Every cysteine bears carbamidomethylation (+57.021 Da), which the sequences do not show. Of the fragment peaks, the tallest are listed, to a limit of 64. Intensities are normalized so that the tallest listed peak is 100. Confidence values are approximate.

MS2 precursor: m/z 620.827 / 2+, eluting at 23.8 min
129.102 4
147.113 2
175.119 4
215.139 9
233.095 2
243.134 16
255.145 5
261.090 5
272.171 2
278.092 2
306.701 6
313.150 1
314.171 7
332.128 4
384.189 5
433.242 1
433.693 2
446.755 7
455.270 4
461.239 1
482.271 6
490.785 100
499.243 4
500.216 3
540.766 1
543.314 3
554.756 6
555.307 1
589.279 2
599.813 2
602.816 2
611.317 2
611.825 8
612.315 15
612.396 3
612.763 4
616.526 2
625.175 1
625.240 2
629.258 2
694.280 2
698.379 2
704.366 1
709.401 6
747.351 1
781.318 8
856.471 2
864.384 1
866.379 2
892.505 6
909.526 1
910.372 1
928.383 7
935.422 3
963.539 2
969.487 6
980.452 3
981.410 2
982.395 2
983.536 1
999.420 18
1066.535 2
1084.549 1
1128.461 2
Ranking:
  MEAPAERALPR, probability 99%
PTMs: none
Molecular formula: C52H89N17O16S
Intensity explained: 56%
Precursor neutral mass: 1239.639 Da
Peak annotations:
y1: 175.119
a2: 233.095
y2-NH3: 255.145
b2: 261.090
y2: 272.171
y5 2+: 306.701
b3: 332.128
y8-NH3 2+: 446.755
y8 2+: 455.270
y9-NH3 2+: 482.271
y9 2+: 490.785
b5: 500.216
y10 2+: 555.307
precursor-H2O 2+: 611.825
precursor-NH3 2+: 612.315
y5: 612.396
b6: 629.258
y8-NH3: 892.505
y8: 909.526
y9-NH3: 963.539
b9: 969.487
b10: 1066.535

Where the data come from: Sample details: run type: standard. Fragmentation: HCD. The sample consists of synthetic peptides.